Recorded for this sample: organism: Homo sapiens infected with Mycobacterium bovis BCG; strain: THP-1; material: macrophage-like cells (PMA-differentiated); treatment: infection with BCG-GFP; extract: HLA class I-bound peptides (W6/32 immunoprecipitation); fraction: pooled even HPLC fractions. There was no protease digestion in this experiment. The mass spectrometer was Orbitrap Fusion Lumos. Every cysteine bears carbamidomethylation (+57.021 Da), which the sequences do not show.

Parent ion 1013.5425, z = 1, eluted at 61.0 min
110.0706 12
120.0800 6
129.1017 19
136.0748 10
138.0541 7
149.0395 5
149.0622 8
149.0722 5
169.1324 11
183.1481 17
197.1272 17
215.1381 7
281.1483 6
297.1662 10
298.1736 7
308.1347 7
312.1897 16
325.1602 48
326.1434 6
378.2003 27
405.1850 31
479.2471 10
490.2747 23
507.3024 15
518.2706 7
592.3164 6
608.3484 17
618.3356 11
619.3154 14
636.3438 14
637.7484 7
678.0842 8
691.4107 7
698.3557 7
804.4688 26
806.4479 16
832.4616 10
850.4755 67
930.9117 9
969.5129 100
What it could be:
1. [Gln->pyro-Glu]-QGRPITPVY - secure
PTMs: cyclisation to pyroglutamate on the N-terminus
Chemical formula: C47H72N12O13
Calculated mass: 1012.5342 Da
Precursor error: +1.0 ppm
Intensity explained: 40%
Peak identities: immonium Y = 136.0748 | y2 = 281.1483 | a3 = 297.1662 | internal TPV = 298.1736 | internal PIT = 312.1897 | b3 = 325.1602 | y3 = 378.2003 | b4-NH3 = 405.1850 | y4 = 479.2471 | b5-NH3 = 518.2706 | a6 = 608.3484 | b6-H2O = 618.3356 | b6-NH3 = 619.3154 | b6 = 636.3438 | a8 = 804.4688 | b8 = 832.4616